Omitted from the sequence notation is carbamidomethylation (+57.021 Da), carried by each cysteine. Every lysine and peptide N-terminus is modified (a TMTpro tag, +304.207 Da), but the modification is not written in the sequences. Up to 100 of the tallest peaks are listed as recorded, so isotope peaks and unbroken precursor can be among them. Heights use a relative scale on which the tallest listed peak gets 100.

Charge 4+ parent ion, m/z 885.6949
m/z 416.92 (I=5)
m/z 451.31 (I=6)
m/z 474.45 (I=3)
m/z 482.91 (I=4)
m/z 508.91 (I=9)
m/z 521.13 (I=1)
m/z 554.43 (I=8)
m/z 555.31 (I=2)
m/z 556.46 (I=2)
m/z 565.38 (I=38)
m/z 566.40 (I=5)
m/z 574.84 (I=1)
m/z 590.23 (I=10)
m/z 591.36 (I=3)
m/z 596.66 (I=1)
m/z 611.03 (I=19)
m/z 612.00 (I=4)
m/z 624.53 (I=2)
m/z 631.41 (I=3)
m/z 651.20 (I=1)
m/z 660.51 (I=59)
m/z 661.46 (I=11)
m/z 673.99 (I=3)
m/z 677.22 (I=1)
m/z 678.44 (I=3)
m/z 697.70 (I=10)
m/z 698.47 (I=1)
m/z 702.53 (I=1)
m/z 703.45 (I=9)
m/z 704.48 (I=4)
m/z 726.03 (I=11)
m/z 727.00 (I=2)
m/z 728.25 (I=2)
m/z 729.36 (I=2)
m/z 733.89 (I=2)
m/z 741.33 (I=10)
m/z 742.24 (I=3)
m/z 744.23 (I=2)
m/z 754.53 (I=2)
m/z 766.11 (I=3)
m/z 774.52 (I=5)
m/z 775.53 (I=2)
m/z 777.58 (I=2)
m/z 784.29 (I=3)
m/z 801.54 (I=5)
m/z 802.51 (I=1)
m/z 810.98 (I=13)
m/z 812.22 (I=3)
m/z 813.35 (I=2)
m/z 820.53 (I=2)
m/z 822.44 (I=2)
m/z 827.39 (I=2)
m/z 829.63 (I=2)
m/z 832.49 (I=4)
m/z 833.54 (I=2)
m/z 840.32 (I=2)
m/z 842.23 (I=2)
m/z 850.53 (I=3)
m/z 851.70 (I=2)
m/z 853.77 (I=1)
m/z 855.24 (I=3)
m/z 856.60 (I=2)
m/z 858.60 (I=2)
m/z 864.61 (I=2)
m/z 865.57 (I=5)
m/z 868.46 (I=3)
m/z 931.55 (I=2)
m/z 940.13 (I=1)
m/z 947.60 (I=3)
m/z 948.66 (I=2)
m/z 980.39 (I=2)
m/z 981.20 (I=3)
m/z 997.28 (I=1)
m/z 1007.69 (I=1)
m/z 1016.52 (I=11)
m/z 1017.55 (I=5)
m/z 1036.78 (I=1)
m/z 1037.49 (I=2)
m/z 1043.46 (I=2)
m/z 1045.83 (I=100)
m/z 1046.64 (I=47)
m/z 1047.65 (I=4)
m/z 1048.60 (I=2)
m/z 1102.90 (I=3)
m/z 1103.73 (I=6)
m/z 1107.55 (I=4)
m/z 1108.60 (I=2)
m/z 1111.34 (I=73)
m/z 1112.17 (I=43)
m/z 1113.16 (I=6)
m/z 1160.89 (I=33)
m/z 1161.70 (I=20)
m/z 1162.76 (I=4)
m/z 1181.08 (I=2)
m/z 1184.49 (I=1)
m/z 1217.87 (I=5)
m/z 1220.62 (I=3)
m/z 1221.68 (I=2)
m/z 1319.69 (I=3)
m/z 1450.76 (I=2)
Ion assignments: 810.98 -> y15++; 1045.83 -> y19++; 697.70 -> y19+++; 1111.34 -> y20++ +M; 741.33 -> y20+++; 1160.89 -> y21++ +V; 590.23 -> b3 +DAV; 703.45 -> b4 +L; 832.49 -> b5 +E; 947.60 -> b6 +D; 1107.55 -> b7 +C; 554.43 -> b7++; 1220.62 -> b8 +L; 611.03 -> b8++; 1319.69 -> b9 +V; 660.51 -> b9++; 726.03 -> b10++ +M; 591.36 -> b3 iso1; 704.48 -> b4 iso1; 833.54 -> b5 iso1; 948.66 -> b6 iso1; 1108.60 -> b7 iso1; 1221.68 -> b8 iso1
Possible identities:
1. DAVLEDCLVMPDQEIVFPLDM[+15.9949]GIVGHVAH	favoured
2. DAVLEDCLVMPDQEIVFP[+15.9949]LDMGIVGHVAH	outside chance
Source protein: Rod cGMP-specific 3',5'-cyclic phosphodiesterase subunit alpha (PDE6A, P16499)

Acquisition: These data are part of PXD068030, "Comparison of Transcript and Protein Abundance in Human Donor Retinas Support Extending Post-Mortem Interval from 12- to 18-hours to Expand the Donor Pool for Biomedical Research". This one is from Homo sapiens. Experimental condition: material: retina (macular punch inferior to fovea); mixed in multiplex: post-mortem interval 12 h and 18 h, 7 donors; fraction: high pH fraction 22% acetonitrile. The digesting enzyme was trypsin. MS2 spectra: CID, acquired on Orbitrap Eclipse. MS2 resolution: low (0.5 m/z tolerance).